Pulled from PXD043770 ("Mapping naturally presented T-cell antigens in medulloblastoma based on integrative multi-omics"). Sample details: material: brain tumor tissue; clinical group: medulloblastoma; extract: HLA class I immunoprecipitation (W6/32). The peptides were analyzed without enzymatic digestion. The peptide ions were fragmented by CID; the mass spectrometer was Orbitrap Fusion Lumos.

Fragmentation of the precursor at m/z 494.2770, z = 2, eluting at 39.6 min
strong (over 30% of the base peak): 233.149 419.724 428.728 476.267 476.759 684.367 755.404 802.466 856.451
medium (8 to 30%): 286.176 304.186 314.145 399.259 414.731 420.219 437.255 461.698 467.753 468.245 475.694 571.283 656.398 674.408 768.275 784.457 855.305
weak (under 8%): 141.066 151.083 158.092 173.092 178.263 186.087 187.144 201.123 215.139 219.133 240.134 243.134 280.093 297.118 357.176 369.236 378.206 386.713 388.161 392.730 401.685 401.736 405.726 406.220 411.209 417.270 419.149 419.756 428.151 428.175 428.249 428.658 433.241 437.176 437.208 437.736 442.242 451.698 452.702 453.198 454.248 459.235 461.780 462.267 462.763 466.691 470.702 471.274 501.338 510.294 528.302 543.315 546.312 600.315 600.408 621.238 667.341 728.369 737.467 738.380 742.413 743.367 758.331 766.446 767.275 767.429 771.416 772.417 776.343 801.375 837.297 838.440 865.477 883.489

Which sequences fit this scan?
NAQKEIATL
Assignment confidence: confident

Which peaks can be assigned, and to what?
158.09 -> a2, 173.09 -> internal AT, 186.09 -> b2, 215.14 -> y2-H2O, 233.15 -> y2, 243.13 -> internal EI, 286.18 -> y3-H2O, 297.12 -> b3-NH3, 304.19 -> y3, 314.15 -> b3, 378.21 -> b7++, 392.73 -> y7-H2O++, 399.26 -> y4-H2O, 401.74 -> y7++, 417.27 -> y4, 419.72 -> b8-H2O++, 420.22 -> b8-NH3++, 428.25 -> y8-H2O++, 428.73 -> b8++, 437.26 -> y8++, 442.24 -> b4, 528.30 -> y5-H2O, 546.31 -> y5, 571.28 -> b5, 656.40 -> y6-H2O, 667.34 -> b6-NH3, 674.41 -> y6, 684.37 -> b6, 738.38 -> b7-NH3, 755.40 -> b7, 784.46 -> y7-H2O, 802.47 -> y7, 838.44 -> b8-H2O, 856.45 -> b8

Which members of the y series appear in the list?
y2, y3, y4, y5, y6, y7 and y8.

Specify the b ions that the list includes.
b2, b3, b4, b5, b6, b7 and b8.